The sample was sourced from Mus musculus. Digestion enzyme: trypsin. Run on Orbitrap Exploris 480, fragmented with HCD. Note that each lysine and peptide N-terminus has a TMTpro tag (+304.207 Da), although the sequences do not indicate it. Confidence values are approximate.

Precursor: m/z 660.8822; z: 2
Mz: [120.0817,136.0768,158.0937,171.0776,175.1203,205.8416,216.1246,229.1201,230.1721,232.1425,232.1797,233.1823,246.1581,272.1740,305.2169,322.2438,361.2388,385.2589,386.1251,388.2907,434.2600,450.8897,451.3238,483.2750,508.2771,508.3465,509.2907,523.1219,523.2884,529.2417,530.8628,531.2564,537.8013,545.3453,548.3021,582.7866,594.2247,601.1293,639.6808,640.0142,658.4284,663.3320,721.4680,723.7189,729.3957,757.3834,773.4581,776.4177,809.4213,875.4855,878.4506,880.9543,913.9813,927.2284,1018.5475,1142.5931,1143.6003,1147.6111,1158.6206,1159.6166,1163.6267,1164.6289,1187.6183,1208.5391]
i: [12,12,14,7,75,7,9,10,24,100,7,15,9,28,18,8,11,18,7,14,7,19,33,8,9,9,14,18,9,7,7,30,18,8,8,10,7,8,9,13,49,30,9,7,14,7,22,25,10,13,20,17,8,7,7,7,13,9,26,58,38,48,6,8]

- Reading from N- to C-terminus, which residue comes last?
  R (arginine).

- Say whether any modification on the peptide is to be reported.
  Negative.

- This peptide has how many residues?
  Its length is 9 residues.

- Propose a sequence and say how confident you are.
  QDDLVISAR
Assignment confidence: near certain

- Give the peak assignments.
  - y1, 175.1203
- y2, 246.1581
- y5, 545.3453
- y6, 658.4284
- y7, 773.4581
- b2, 548.3021
- b3, 663.3320
- b4, 776.4177
- b5, 875.4855
- y1-NH3, 158.0937
- tag ion, 305.2169